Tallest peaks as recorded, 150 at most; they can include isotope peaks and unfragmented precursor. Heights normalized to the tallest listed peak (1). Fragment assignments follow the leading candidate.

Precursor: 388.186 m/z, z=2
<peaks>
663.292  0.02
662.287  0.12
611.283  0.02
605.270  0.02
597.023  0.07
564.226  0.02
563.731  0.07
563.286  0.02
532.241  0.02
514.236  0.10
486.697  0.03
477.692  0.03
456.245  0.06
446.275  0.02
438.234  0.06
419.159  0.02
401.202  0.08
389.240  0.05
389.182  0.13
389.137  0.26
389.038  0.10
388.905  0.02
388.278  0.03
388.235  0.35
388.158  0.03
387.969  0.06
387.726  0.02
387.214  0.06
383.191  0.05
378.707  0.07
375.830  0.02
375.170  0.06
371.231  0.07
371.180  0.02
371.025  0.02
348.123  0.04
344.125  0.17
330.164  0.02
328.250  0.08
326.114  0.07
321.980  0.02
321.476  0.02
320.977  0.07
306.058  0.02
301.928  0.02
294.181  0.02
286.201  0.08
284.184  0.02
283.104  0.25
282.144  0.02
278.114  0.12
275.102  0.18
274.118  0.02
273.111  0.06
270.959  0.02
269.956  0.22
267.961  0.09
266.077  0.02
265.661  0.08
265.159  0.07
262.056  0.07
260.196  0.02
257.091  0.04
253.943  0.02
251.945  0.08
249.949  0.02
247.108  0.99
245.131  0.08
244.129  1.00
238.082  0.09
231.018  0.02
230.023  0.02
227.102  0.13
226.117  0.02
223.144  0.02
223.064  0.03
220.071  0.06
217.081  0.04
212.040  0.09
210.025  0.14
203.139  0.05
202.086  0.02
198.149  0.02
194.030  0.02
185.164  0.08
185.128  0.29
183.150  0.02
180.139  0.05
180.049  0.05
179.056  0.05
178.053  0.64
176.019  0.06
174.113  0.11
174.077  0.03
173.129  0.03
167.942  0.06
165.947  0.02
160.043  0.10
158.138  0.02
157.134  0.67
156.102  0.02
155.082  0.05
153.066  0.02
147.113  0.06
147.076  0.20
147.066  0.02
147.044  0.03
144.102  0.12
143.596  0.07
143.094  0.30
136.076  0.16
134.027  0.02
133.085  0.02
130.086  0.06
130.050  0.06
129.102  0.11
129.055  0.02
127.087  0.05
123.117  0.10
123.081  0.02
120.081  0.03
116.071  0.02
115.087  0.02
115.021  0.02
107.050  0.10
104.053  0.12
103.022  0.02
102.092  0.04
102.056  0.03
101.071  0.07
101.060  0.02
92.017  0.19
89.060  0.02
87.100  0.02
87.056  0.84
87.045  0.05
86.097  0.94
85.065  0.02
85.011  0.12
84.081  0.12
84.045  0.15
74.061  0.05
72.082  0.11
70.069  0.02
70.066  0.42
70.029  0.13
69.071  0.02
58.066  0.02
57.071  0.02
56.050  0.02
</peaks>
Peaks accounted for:
147.076	y1 +Q
244.129	y2 +P
375.170	y3 +M
185.128	b2 +AL
401.202	b4 +TD
532.241	b5 +M
130.050	y1-NH3
226.117	y2-H2O
227.102	y2-NH3
383.191	b4-H2O
514.236	b5-H2O
611.283	b6-H2O
157.134	a2
330.164	internal LTD
344.125	internal DMP
348.123	internal TDM
70.066	P immonium
74.061	T immonium
84.045	Q-NH3 immonium
86.097	L/I immonium
101.071	Q immonium
104.053	M immonium
87.100	L/I immonium isotope
158.138	a2 isotope
245.131	y2 isotope
Rank 1: ALTDMPQ, strong
Mods: none; Elemental formula: C32H54N8O12S; From protein: Fibrinogen alpha chain (FGA, P02671); Organism: Homo sapiens; Measured neutral mass: 774.357 Da; Peptide ends: one end was not made by the enzyme

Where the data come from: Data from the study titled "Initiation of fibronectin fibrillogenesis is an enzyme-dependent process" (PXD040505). Sample organism: Homo sapiens. Enzyme used for proteolysis: trypsin. Fragmentation used: HCD.